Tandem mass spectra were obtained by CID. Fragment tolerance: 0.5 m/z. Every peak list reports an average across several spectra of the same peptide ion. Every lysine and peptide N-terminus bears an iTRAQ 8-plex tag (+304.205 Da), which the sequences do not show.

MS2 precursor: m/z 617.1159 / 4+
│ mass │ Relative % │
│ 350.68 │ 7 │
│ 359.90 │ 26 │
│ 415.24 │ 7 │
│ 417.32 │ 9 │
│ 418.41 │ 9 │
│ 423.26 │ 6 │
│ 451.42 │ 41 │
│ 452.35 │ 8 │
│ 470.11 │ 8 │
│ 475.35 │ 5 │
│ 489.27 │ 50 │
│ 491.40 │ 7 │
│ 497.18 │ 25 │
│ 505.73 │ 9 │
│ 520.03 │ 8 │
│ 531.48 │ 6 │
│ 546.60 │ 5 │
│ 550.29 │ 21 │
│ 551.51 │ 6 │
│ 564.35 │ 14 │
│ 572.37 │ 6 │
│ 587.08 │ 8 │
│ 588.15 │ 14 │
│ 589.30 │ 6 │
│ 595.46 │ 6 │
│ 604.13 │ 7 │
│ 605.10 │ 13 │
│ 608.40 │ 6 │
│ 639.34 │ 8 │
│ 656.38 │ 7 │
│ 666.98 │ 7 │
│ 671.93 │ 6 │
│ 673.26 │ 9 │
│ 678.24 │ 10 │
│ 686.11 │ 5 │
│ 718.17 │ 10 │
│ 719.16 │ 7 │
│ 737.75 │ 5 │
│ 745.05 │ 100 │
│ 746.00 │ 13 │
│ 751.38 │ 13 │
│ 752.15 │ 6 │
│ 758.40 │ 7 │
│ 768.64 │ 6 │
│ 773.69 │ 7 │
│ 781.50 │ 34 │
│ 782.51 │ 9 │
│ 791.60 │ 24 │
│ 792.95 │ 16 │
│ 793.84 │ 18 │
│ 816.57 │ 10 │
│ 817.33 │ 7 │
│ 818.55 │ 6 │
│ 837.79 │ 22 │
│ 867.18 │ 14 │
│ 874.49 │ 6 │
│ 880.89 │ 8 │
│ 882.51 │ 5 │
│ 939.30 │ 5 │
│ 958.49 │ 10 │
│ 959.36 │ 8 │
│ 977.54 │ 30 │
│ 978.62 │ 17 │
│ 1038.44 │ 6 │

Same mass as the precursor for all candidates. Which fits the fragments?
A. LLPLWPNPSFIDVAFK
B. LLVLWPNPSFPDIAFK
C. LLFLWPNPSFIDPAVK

C

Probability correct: 0.99
Marked peaks:
- 451.42: y1
- 550.29: y2
- 718.17: y4
- 359.90: y4++
- 417.32: y5++
- 639.34: y9++
- 745.05: y11++
- 837.79: y12++
- 531.48: b2
- 678.24: b3
- 791.60: b4
- 977.54: b5
- 489.27: b5++
- 874.49: b12++
- 958.49: b14++
- 751.38: b10-H2O++
- 452.35: y1 isotope
- 978.62: b5 isotope